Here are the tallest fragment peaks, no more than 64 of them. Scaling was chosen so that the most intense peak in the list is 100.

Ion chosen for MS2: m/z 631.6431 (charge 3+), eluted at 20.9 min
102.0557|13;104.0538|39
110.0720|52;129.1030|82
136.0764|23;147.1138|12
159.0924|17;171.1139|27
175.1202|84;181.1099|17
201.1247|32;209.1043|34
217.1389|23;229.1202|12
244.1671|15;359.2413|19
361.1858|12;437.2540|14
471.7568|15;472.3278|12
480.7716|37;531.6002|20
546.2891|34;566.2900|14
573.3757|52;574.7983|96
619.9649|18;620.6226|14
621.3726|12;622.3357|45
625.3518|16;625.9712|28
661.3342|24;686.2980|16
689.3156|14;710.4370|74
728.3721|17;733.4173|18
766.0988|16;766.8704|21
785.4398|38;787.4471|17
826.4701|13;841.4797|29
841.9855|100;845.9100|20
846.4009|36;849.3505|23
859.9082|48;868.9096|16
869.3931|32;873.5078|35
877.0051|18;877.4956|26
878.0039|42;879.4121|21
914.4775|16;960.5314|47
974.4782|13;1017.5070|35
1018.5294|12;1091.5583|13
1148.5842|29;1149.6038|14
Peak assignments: 175.1202 = y1 +R; 361.1858 = y3 +AD; 661.3342 = y10++; 686.2980 = b6; 849.3505 = b7 +Y; 766.8704 = b12++; 859.9082 = b14++ +AD; 728.3721 = y6-NH3; 845.9100 = y13-NH3++; 625.9712 = prec-NH3+++; 136.0764 = imm Y; 159.0924 = imm W
Candidates:
* GQDRDNYIWIRDADR (0.90)
Modifications: none
Chemical formula: C80H121N27O27
Precursor mass error: +7.9 ppm
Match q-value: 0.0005
Source protein: Urocanate hydratase (hutU, A0A8S0W209)
Location: 485-499
Taxon: Acididesulfobacillus acetoxydans
Probably mixed in: IGMSYHTLAIR (2+, m/z 631.34): 171.1139 = b2; 359.2413 = y3; 472.3278 = y4; 573.3757 = y5; 689.3156 = b6; 710.4370 = y6; 960.5314 = y8; 974.4782 = b9

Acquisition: Organism: Acididesulfobacillus acetoxydans. Acididesulfobacillus acetoxydans, an acidophilic sulfate reducer, was grown with nitrate or sulfate as electron acceptor to find enzymes of dissimilatory nitrate reduction to ammonium. Comparative proteomics of four biological replicates per condition was performed. Experimental condition: strain: DSM 29876; material: cells; medium: anoxic basal medium with glycerol and yeast extract; time: mid-exponential phase; treatment: nitrate as electron acceptor (20 mM nitrate). Digestion enzyme: trypsin. Mass spectrometer Orbitrap Exploris 480, fragmentation HCD.